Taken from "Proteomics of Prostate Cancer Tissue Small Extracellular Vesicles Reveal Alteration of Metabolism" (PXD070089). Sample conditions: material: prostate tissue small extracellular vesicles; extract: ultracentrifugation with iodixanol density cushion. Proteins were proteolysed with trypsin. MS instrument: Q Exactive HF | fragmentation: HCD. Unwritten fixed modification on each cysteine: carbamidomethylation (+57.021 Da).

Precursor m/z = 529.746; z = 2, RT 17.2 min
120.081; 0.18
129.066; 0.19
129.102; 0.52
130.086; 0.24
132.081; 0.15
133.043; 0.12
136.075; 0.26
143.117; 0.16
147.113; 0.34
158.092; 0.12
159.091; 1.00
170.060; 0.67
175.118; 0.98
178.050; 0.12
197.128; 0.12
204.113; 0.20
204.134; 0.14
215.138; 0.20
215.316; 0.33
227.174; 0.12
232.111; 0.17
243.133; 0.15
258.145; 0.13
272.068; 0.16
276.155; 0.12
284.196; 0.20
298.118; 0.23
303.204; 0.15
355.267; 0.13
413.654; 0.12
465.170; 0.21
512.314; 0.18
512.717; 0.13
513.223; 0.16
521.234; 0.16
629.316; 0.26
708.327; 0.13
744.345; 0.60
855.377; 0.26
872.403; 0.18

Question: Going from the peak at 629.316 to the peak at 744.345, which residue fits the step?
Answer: A gap of 115.029 fits aspartate (D), residue mass 115.027.

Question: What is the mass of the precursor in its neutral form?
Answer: 1057.477 Da, where the mass equals 2 times (m/z − 1.00728).

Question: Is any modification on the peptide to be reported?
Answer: No reportable modification.

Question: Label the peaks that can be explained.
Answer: y1 +R 175.118, y5 629.316, y6 +D 744.345, y7 +Q 872.403, y1-NH3 158.092, y4-NH3 513.223, y7-NH3 855.377, b2-NH3 298.118, precursor-NH3^2 521.234, Imm-W 159.091

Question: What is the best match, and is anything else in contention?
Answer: WQDVSMHR, very high, 99%

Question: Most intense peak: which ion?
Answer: The peak at m/z 159.091 is Imm-W: the immonium ion of tryptophan.

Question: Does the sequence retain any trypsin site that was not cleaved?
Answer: Zero missed sites.

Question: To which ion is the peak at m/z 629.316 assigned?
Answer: The ion y5 gives the peak at m/z 629.316; it corresponds to the last 5 residues (VSMHR), charge 1+.